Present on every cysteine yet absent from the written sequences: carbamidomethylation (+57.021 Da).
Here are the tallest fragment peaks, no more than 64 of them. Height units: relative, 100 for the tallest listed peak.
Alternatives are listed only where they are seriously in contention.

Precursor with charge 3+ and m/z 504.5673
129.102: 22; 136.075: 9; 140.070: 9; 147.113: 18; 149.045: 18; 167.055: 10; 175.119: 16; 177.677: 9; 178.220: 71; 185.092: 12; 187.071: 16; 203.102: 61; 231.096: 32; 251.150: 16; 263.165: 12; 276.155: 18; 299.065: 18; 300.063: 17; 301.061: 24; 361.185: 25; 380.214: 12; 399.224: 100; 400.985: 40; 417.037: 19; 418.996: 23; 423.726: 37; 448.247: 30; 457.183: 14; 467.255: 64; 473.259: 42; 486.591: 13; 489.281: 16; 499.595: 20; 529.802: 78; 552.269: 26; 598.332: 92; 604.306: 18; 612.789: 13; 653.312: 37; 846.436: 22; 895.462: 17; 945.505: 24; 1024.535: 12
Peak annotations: 147.113 is y1, 276.155 is y2, 203.102 is y3^2+, 552.269 is y4, 653.312 is y5, 231.096 is b2, 129.102 is y1-H2O
Proposed peptide: TEADAEK[GG]TFEEK
Confidence: 99%
Could also be: -
Mass error: +0.9 ppm; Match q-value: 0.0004; Organism: Homo sapiens; Measured neutral mass: 1510.680 Da; Order not fixed by the main ion series: T1-E2, A3-K7

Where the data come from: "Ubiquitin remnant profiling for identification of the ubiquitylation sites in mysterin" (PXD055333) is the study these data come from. The biological material was derived from Homo sapiens. The sample: strain: HEK293T; material: cells; genotype: mysterin RING finger mutant (H4014N) overexpression; extract: K-ε-GG ubiquitin remnant peptide enrichment. The digesting enzyme was trypsin. Fragment spectra were generated by HCD and measured on Orbitrap Fusion Lumos.